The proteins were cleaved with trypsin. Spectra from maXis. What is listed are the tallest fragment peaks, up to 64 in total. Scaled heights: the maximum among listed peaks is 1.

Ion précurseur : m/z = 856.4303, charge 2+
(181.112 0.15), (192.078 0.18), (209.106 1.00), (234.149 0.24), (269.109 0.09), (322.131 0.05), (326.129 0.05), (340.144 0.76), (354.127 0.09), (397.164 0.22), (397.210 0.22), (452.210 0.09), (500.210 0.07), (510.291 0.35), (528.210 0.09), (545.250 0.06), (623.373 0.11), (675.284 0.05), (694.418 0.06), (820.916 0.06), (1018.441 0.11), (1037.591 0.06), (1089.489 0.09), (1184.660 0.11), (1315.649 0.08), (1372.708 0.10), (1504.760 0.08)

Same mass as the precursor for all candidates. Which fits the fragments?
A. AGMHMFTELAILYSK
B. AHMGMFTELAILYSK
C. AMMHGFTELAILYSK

Chosen: B (AHMGMFTELAILYSK). Series b and y, matched ions: 15 for A, 18 for B and 14 for C.

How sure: almost certain
Interpreted peaks: 209.106 -> b2, 340.144 -> b3, 510.291 -> y4, 234.149 -> y2, 397.210 -> y3, 397.164 -> b4, 623.373 -> y5, 1018.441 -> b9, 1184.660 -> y10, 1372.708 -> y12, 1089.489 -> b10, 269.109 -> int. HM, 528.210 -> b5, 1315.649 -> b12, 500.210 -> a5, 545.250 -> b10(2+), 1037.591 -> y9, 694.418 -> y6, 820.916 -> y14(2+), 322.131 -> b3-H2O, 326.129 -> int. HMG, 675.284 -> b6